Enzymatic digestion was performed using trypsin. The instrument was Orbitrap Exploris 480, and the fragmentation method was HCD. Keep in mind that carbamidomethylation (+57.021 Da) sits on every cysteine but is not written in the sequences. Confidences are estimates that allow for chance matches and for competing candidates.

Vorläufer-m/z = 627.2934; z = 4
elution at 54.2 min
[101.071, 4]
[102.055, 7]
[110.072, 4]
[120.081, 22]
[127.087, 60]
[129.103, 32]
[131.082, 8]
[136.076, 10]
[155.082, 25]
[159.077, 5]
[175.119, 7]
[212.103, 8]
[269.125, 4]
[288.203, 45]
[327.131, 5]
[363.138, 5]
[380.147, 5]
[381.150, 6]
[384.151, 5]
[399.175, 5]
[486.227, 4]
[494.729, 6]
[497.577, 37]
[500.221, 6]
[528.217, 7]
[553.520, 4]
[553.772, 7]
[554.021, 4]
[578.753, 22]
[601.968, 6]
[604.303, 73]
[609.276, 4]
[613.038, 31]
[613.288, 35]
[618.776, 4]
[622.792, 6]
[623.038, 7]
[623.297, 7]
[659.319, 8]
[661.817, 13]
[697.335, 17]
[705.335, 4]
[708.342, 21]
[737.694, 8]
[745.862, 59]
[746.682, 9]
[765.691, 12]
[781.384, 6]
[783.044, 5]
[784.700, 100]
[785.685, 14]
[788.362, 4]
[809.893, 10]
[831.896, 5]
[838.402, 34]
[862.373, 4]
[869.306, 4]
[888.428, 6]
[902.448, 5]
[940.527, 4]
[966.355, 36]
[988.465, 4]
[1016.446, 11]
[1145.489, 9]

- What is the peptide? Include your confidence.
  GPGGDFGDKGGAPADYRPSFGGGPGGR [0.99]

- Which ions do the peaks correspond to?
  imm F at 120.08; a(2) at 127.09; imm Y at 136.08; b(2) at 155.08; y(1) at 175.12; b(3) at 212.10; b(4) at 269.13; internal PGGD at 327.13; b(5) at 384.15; y(15)+++ at 497.58; y(19)+++ at 601.97; y(12)++ at 604.30; y(26)++++ at 613.04; y(26)++++ isotope at 613.29; precursor-H2O++++ at 622.79; precursor-NH3++++ at 623.04; y(21)+++ at 659.32; y(13)++ at 661.82; y(14)++ at 697.34; y(22)+++ at 708.34; y(15)++ at 745.86; y(23)+++ at 746.68; y(24)+++ at 765.69; y(16)++ at 781.38; y(25)+++ at 784.70; y(17)++ at 809.89; y(18)++ at 838.40; y(10) at 888.43; y(19)++ at 902.45; b(12) at 1016.45